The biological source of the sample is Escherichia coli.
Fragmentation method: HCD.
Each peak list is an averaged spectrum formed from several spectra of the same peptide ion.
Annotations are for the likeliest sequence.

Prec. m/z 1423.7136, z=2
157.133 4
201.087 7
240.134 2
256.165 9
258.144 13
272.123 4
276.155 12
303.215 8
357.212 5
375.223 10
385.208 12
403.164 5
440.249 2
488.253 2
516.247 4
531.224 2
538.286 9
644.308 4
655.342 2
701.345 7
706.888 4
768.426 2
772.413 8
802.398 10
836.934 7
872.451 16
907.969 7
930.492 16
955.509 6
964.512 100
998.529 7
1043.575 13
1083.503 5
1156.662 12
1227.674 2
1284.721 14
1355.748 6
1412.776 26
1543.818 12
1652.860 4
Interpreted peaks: 964.512: y_17++, 1412.776: y_12, 872.451: y_15++, 930.492: y_7, 1284.721: y_10, 258.144: y_2-H2O, 1043.575: y_8, 385.208: internal IAAE, 1156.662: y_9, 1543.818: y_13, 276.155: y_2, 802.398: y_6, 375.223: y_3, 256.165: internal IAA, 538.286: y_4, 772.413: y_13++, 907.969: y_16++, 201.087: internal AE, 701.345: y_5, 836.934: y_14++, 1355.748: y_11, 955.509: y_17-H2O++, 357.212: y_3-H2O, 403.164: internal AAEM, 706.888: y_12++, 272.123: internal AAE
Top hit: YFS[Phospho]LATRIAAEMGAQIIKTYYVEK (uncertain, 50%) or YFSLAT[Phospho]RIAAEMGAQIIKTYYVEK (uncertain, 45%)
The doubt is over which residue is modified.